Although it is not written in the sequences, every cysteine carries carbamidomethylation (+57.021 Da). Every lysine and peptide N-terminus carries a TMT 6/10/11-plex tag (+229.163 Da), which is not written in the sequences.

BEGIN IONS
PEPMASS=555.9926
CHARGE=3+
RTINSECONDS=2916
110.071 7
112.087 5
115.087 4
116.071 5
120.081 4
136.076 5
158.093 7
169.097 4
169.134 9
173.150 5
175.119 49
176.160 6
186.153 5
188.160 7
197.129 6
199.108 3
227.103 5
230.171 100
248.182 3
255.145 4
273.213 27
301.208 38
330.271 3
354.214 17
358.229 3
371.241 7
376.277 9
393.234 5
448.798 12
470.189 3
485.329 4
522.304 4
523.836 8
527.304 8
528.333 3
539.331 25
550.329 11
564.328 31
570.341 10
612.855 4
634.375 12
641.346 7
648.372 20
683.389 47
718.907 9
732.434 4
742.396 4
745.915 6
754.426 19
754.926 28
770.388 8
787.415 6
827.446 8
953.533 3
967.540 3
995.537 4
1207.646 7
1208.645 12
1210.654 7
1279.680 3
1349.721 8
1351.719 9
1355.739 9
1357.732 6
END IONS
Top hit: APENEKPAPVR
P(correct): 99%
PTMs: only the fixed ones; Precursor error: -3.3 ppm; Matched intensity: 65%; Protein match: Small ribosomal subunit protein uS19 (RPS15, Q01855); Location: 67-77; Organism: Saccharomyces cerevisiae; Observed mass: 1664.956 Da; Specificity: one end was not made by the enzyme; Stretches of unproven order: P2-E3, P9-V10
Assignments:
- immonium R-NH3, 112.087
- y1-NH3, 158.093
- PA internal, 169.097
- PV-CO internal, 169.134
- y1, 175.119
- PV internal, 197.129
- PE-CO internal, 199.108
- PE internal, 227.103
- whole tag, 230.171
- a1, 273.213
- b1, 301.208
- y3-NH3, 354.214
- y3, 371.241
- y6++, 448.798
- PENE internal, 470.189
- y5-NH3, 522.304
- b3, 527.304
- y5, 539.331
- b6++, 564.328
- y8++, 570.341
- b7++, 612.855
- b4, 641.346
- b8++, 648.372
- y10++, 683.389
- a5, 742.396
- b5, 770.388
- PENEK internal, 827.446

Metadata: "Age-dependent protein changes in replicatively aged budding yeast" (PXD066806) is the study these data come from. Sampled organism(s): Saccharomyces cerevisiae. Recorded for this sample: strain: BY4743 (diploid); material: isolated nuclei. Proteolysis: trypsin. Instrument of acquisition: Q Exactive.